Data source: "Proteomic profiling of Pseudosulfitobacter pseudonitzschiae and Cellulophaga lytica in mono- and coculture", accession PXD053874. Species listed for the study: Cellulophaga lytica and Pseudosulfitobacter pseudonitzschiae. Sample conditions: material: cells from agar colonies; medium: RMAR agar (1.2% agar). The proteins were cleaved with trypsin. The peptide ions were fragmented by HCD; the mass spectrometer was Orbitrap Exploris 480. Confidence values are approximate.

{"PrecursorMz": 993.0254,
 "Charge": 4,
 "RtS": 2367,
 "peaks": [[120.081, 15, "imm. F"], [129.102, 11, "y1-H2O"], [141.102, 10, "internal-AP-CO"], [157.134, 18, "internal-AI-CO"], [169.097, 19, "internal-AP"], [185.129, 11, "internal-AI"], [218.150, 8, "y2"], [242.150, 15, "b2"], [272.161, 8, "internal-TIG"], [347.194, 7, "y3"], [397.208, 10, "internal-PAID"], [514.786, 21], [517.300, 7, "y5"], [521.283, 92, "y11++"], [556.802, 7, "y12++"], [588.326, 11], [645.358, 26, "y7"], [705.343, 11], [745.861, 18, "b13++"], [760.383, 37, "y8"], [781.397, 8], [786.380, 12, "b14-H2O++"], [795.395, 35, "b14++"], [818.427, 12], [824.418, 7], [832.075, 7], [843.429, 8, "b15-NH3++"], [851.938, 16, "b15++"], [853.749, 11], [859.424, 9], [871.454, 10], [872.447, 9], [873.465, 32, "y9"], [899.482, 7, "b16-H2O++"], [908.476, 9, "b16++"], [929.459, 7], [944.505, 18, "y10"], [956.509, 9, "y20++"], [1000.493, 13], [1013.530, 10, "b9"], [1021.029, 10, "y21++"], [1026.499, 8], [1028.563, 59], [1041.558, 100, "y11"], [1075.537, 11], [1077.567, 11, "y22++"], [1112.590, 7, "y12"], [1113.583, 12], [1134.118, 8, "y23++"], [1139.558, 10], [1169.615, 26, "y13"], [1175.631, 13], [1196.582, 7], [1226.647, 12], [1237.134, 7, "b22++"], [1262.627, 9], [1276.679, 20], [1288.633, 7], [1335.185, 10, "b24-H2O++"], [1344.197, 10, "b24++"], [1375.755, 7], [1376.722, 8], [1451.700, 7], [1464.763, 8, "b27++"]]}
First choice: LQTEEGQKVTFDNVLLLEN(deam)GKDITIGAPAIDGAAVEAK [75%]
Observed mass: 3968.072 Da